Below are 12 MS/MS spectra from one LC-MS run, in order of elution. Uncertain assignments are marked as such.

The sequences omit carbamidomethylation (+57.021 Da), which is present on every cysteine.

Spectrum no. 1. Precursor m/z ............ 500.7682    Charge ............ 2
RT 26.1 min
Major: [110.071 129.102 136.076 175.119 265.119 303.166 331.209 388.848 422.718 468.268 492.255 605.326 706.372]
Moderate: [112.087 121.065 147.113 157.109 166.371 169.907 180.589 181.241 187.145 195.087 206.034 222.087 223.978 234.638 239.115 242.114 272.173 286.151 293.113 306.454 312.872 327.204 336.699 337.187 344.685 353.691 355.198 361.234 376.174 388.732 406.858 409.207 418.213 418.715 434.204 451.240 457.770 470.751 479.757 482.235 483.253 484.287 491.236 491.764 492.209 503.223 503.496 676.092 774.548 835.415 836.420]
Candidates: none found
Part of the spectrum fits: YETHHGVR, charge 2, m/z 499.74; its peaks: 175.12 (y1) | 293.11 (b2) | 331.21 (y3) | 468.27 (y4) | 605.33 (y5) | 706.37 (y6) | 835.42 (y7)

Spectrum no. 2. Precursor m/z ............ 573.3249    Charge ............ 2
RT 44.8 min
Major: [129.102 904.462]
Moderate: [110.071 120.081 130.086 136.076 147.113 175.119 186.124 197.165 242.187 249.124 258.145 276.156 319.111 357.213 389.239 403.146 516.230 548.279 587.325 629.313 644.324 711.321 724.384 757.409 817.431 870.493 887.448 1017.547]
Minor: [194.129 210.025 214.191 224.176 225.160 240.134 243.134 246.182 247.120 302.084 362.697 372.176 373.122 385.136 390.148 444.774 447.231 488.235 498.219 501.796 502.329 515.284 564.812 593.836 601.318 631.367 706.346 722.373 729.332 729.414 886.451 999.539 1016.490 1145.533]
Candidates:
  KISGEELIEK	0.99
Monoisotopic mass: 1144.6340 Da | Matched intensity: 55% | Bonds covered: 8 of 9
Interpreted peaks: 129.10 (y1-H2O) | 904.46 (y8) | 147.11 (y1) | 1017.55 (y9) | 258.15 (b5++) | 130.09 (y1-NH3) | 757.41 (b7) | 276.16 (y2) | 389.24 (y3) | 817.43 (y7) | 403.15 (int. SGEE) | 870.49 (b8) | 644.32 (b6) | 242.19 (b2) | 564.81 (precursor-NH3++) | 502.33 (y4) | 214.19 (a2) | 224.18 (b2-H2O) | 886.45 (y8-H2O) | 631.37 (y5) | 729.41 (a7) | 999.54 (b9) | 225.16 (b2-NH3) | 372.18 (int. EEL) | 515.28 (b5)

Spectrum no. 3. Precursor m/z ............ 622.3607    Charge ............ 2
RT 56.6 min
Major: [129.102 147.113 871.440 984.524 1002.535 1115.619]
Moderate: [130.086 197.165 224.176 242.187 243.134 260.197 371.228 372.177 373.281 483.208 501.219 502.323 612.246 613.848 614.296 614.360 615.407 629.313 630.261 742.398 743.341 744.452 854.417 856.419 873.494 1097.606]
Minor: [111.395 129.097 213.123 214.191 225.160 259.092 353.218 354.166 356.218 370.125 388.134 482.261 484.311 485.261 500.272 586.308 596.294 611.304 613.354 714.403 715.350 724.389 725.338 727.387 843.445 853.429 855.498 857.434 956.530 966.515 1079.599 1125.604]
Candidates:
  KLEEELEILK	0.99
Monoisotopic mass: 1242.7071 Da | Matched intensity: 85% | Bonds covered: 9 of 9
Interpreted peaks: 129.10 (y1-H2O) | 1002.54 (y8) | 147.11 (y1) | 871.44 (b7) | 984.52 (b8) | 1115.62 (y9) | 260.20 (y2) | 130.09 (y1-NH3) | 873.49 (y7) | 613.85 (precursor-NH3++) | 501.22 (int. LEEE) | 242.19 (b2) | 373.28 (y3) | 742.40 (b6) | 243.13 (int. LE) | 372.18 (int. LEE) | 615.41 (y5) | 1097.61 (b9) | 502.32 (y4) | 854.42 (b7-NH3) | 744.45 (y6) | 629.31 (b5) | 371.23 (b3) | 224.18 (b2-H2O) | 853.43 (b7-H2O) | 966.52 (b8-H2O) | 388.13 (int. EEE) | 956.53 (a8) | 485.26 (int. ELEI) | 353.22 (b3-H2O) | 225.16 (b2-NH3) | 843.45 (a7) | 356.22 (int. LEI) | 354.17 (int. LEE-H2O) | 214.19 (a2) | 613.35 (precursor-H2O++) | 259.09 (int. EE) | 484.31 (y4-H2O) | 611.30 (b5-H2O) | 500.27 (b4) | 724.39 (b6-H2O) | 482.26 (b4-H2O) | 370.13 (int. EEE-H2O) | 714.40 (a6) | 1079.60 (b9-H2O)

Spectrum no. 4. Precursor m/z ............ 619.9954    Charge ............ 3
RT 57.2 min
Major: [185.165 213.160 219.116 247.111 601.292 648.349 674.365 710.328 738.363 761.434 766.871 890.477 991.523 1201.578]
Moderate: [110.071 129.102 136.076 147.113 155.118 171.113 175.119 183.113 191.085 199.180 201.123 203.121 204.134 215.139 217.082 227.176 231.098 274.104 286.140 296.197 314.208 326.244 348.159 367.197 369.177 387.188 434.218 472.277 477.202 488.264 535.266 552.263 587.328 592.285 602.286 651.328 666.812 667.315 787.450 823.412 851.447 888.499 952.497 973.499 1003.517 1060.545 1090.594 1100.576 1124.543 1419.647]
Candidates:
  IVILSMPMSRPEHYGK	0.99
Monoisotopic mass: 1856.9641 Da | Matched intensity: 34% | Bonds covered: 8 of 15
Interpreted peaks: 185.17 (a2) | 213.16 (b2) | 601.29 (y10++) | 1201.58 (y10) | 766.87 (y13++) | 710.33 (y12++) | 823.41 (y14++) | 136.08 (immonium Y) | 314.21 (int. ILS) | 129.10 (y1-H2O) | 367.20 (y3) | 326.24 (b3) | 204.13 (y2) | 1419.65 (y12) | 296.20 (int. ILS-H2O) | 667.32 (y11++ M+1) | 666.81 (y11++) | 592.29 (y10-H2O++) | 147.11 (y1) | 110.07 (immonium H)
Likely co-fragmented peptide: IGDTISVM(+15.99)VMR, charge 2, m/z 619.32; its peaks: 171.11 (b2) | 175.12 (y1) | 286.14 (b3) | 387.19 (b4) | 552.26 (y4) | 651.33 (y5) | 738.36 (y6) | 851.45 (y7) | 952.50 (y8) | 1124.54 (y10)

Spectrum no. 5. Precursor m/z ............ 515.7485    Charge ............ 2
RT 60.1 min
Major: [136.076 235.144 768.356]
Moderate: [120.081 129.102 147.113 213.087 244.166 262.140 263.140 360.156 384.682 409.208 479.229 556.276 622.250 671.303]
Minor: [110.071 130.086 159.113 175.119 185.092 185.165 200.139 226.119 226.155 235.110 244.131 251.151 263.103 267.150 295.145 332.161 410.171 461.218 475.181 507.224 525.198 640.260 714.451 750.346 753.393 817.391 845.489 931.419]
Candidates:
  VYPDFFDK	0.99
Monoisotopic mass: 1029.4807 Da | Matched intensity: 90% | Bonds covered: 7 of 7
Interpreted peaks: 136.08 (immonium Y) | 235.14 (a2) | 768.36 (y6) | 556.28 (y4) | 360.16 (int. PDF) | 213.09 (int. PD) | 671.30 (y5) | 384.68 (y6++) | 622.25 (int. PDFFD) | 409.21 (y3) | 262.14 (y2) | 147.11 (y1) | 129.10 (y1-H2O) | 120.08 (immonium F) | 263.14 (b2) | 507.22 (int. PDFF) | 185.09 (int. PD-CO) | 130.09 (y1-NH3) | 263.10 (int. DF) | 410.17 (int. DFF) | 750.35 (y6-H2O) | 267.15 (int. FF-CO) | 235.11 (int. DF-CO) | 931.42 (y7) | 295.15 (int. FF) | 244.13 (y2-H2O) | 525.20 (int. DFFD)

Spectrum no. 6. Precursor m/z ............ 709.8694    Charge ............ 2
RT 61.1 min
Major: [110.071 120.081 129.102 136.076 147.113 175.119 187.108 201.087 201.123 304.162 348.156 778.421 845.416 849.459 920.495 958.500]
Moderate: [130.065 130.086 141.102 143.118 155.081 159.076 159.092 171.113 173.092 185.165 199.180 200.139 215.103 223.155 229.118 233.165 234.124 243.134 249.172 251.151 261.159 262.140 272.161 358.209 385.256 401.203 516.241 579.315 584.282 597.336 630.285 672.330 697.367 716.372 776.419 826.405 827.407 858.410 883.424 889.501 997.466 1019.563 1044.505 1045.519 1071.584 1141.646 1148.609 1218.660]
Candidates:
  AEFLLEHGFIDK	0.99
Monoisotopic mass: 1417.7242 Da | Matched intensity: 36% | Bonds covered: 8 of 11
Interpreted peaks: 120.08 (immonium F) | 201.09 (b2) | 110.07 (immonium H) | 129.10 (y1-H2O) | 958.50 (y8) | 348.16 (b3) | 147.11 (y1) | 845.42 (y7) | 716.37 (y6) | 262.14 (y2) | 579.32 (y5) | 173.09 (a2) | 130.09 (y1-NH3) | 1071.58 (y9) | 827.41 (y7-H2O) | 1218.66 (y10)

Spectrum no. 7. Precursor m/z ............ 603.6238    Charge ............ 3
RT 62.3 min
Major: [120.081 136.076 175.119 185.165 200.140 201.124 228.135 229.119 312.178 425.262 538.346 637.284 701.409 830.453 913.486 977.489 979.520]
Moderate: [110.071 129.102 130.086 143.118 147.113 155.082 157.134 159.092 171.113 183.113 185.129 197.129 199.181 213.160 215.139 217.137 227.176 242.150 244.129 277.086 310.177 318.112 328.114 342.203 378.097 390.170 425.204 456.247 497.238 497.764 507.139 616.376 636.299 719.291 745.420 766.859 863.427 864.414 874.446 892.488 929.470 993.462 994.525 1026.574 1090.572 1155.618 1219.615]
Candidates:
  IVDDM(+15.99)ELM(+15.99)EYLIHR	0.99
Monoisotopic mass: 1807.8485 Da | Matched intensity: 47% | Bonds covered: 10 of 13
Interpreted peaks: 185.17 (a2) | 175.12 (y1) | 312.18 (y2) | 136.08 (immonium Y) | 830.45 (y6) | 913.49 (y7-CH4SO) | 977.49 (y7) | 425.26 (y3) | 538.35 (y4) | 701.41 (y5) | 110.07 (immonium H) | 213.16 (b2) | 310.18 (b3-H2O) | 1026.57 (y8-CH4SO) | 507.14 (int. DDM(+15.99)E) | 378.10 (int. DDM(+15.99)) | 1090.57 (y8) | 719.29 (b6) | 1155.62 (y9-CH4SO) | 425.20 (b4-H2O) | 1219.62 (y9) | 390.17 (int. M(+15.99)EL)
Likely co-fragmented peptide: DLLNIPDNYK, charge 2, m/z 602.81; its peaks: 147.11 (y1) | 229.12 (b2) | 342.20 (b3) | 456.25 (b4) | 636.30 (y5) | 863.43 (y7)

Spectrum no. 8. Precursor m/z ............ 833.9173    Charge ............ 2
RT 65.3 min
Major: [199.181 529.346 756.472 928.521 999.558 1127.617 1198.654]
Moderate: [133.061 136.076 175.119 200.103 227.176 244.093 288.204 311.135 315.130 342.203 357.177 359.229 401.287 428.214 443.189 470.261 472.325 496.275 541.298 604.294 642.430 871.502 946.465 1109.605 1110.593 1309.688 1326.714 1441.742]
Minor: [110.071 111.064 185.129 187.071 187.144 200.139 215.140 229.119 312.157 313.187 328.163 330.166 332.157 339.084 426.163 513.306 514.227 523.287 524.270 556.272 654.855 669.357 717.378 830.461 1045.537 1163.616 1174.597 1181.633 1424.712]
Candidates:
  ITDYSEQLLNDLDK	0.90
Monoisotopic mass: 1665.8097 Da | Matched intensity: 5% | Bonds covered: 6 of 13
Interpreted peaks: 136.08 (immonium Y) | 604.29 (y5) | 717.38 (y6) | 215.14 (b2) | 187.14 (a2) | 1174.60 (y10) | 312.16 (b3-H2O) | 830.46 (y7) | 330.17 (b3)
Likely co-fragmented peptide: LLDQAQAGDNIGALLR, charge 2, m/z 834.46; its peaks: 175.12 (y1) | 227.18 (b2) | 288.20 (y2) | 342.20 (b3) | 401.29 (y3) | 470.26 (b4) | 472.33 (y4) | 529.35 (y5) | 541.30 (b5) | 642.43 (y6) | 669.36 (b6) | 756.47 (y7) | 871.50 (y8) | 928.52 (y9) | 999.56 (y10) | 1127.62 (y11) | 1198.65 (y12) | 1326.71 (y13) | 1441.74 (y14)

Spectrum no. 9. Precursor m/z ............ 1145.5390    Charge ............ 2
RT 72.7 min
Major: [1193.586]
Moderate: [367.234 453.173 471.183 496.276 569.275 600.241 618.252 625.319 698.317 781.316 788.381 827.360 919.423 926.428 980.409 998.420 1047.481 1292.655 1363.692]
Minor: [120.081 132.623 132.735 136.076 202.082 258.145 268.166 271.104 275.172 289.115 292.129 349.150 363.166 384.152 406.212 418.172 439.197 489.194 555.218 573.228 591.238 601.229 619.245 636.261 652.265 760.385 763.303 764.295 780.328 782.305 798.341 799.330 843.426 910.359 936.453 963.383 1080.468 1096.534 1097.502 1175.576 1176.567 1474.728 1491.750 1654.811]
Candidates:
  EASNSFYQAVPGIVEEYMQK	0.99
Monoisotopic mass: 2289.0623 Da | Matched intensity: 78% | Bonds covered: 13 of 19
Interpreted peaks: 1193.59 (y10) | 1292.66 (y11) | 569.28 (y4) | 827.36 (y6) | 1363.69 (y12) | 926.43 (y7) | 625.32 (int. PGIVEE) | 698.32 (y5) | 471.18 (b5-H2O) | 618.25 (b6-H2O) | 781.32 (b7-H2O) | 980.41 (b9-H2O) | 496.28 (int. PGIVE) | 998.42 (b9) | 367.23 (int. VPGI) | 1096.53 (y9) | 384.15 (b4-H2O) | 1176.57 (y10-NH3) | 1474.73 (y13-NH3) | 292.13 (int. YQ) | 202.08 (int. SN) | 1654.81 (y14) | 406.21 (y3) | 363.17 (int. YQA) | 1491.75 (y13) | 489.19 (b5) | 782.31 (b7-NH3) | 1175.58 (y10-H2O) | 268.17 (int. AVP) | 636.26 (b6) | 258.15 (y2-NH3) | 275.17 (y2) | 136.08 (immonium Y) | 289.12 (int. SNS) | 936.45 (y16-NH3++) | 910.36 (b8-NH3) | 799.33 (b7) | 271.10 (int. SNS-H2O) | 120.08 (immonium F) | 349.15 (int. NSF) | 439.20 (int. FYQ) | 1080.47 (b10-NH3)

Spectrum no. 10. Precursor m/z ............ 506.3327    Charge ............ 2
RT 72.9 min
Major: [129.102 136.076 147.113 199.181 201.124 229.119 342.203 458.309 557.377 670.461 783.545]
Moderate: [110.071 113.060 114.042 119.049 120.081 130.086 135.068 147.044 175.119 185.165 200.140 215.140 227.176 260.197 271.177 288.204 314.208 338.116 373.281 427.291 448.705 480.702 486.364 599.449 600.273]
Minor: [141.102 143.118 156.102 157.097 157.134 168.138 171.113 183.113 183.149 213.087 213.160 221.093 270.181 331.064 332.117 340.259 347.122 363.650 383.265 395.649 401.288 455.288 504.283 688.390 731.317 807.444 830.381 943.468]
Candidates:
  DILIVGILR	0.98
Monoisotopic mass: 1010.6488 Da | Matched intensity: 63% | Bonds covered: 7 of 8
Interpreted peaks: 201.12 (a2) | 557.38 (y5) | 229.12 (b2) | 670.46 (y6) | 783.55 (y7) | 458.31 (y4) | 129.10 (int. VG-CO) | 342.20 (b3) | 199.18 (int. IL-CO) | 227.18 (int. IL) | 175.12 (y1) | 427.29 (a4) | 314.21 (a3) | 271.18 (y2-NH3) | 185.17 (int. IV-CO) | 288.20 (y2) | 270.18 (int. IVG) | 455.29 (b4) | 213.16 (int. IV) | 340.26 (int. ILI) | 383.27 (int. LIVG) | 157.10 (int. VG) | 401.29 (y3) | 171.11 (int. GI) | 143.12 (int. GI-CO)

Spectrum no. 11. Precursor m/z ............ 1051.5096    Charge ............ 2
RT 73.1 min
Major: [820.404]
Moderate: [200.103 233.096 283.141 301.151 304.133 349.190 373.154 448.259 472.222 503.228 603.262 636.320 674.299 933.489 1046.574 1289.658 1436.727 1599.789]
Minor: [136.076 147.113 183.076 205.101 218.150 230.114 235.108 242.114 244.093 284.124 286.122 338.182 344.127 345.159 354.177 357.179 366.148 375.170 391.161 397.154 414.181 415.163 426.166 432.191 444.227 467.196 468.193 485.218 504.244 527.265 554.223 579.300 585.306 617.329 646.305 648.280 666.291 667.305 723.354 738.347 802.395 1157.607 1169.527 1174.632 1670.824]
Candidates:
  AQTMAYFDQLIPSGMVMAK	0.99
Monoisotopic mass: 2101.0046 Da | Matched intensity: 90% | Bonds covered: 17 of 18
Interpreted peaks: 820.40 (y8) | 933.49 (y9) | 301.15 (b3) | 200.10 (b2) | 472.22 (int. PSGMV) | 283.14 (b3-H2O) | 349.19 (y3) | 603.26 (int. PSGMVM) | 304.13 (int. TMA) | 1436.73 (y13) | 1289.66 (y12) | 373.15 (int. PSGM) | 1046.57 (y10) | 448.26 (y4) | 233.10 (int. TM) | 636.32 (y6) | 503.23 (b5) | 1599.79 (y14) | 485.22 (b5-H2O) | 414.18 (b4-H2O) | 504.24 (int. FDQL) | 415.16 (b4-NH3) | 218.15 (y2) | 1174.63 (y11) | 1157.61 (y11-NH3) | 183.08 (b2-NH3) | 802.40 (y8-H2O) | 391.16 (int. FDQ) | 432.19 (b4) | 648.28 (b6-H2O) | 357.18 (int. DQL) | 136.08 (immonium Y) | 666.29 (b6) | 723.35 (y7) | 147.11 (y1) | 375.17 (int. SGMV) | 1670.82 (y15) | 235.11 (int. AY) | 467.20 (int. TMAY) | 284.12 (b3-NH3) | 205.10 (int. TM-CO) | 366.15 (int. MAY) | 1169.53 (b10) | 579.30 (y5) | 244.09 (int. DQ) | 554.22 (int. YFDQ) | 242.11 (int. PSG) | 286.12 (int. TMA-H2O) | 230.11 (int. QT) | 426.17 (int. YFD)

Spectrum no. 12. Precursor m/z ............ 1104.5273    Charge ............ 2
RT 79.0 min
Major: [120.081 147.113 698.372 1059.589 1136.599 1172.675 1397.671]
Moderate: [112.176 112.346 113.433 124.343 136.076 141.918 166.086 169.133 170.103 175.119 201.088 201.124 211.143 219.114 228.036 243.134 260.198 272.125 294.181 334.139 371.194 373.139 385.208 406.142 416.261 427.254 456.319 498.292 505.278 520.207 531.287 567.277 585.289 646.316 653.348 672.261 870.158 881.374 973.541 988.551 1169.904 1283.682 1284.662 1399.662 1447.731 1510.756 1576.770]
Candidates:
  FADADIEYFYTLIDDAVAR	0.98
Monoisotopic mass: 2207.0423 Da | Matched intensity: 25% | Bonds covered: 10 of 18
Interpreted peaks: 120.08 (immonium F) | 1136.60 (y10) | 136.08 (immonium Y) | 1283.68 (y11) | 520.21 (b5) | 416.26 (y4) | 531.29 (y5) | 646.32 (y6) | 373.14 (int. ADAD) | 175.12 (y1) | 973.54 (y9) | 219.11 (b2) | 334.14 (b3)

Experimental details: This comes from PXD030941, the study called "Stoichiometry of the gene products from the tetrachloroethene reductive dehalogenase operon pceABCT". Organism: Dehalobacter restrictus. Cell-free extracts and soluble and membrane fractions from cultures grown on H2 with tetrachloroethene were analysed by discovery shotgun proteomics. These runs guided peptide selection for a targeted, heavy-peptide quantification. Proteins were digested with trypsin. Data were collected with HCD fragmentation on Orbitrap Exploris 480.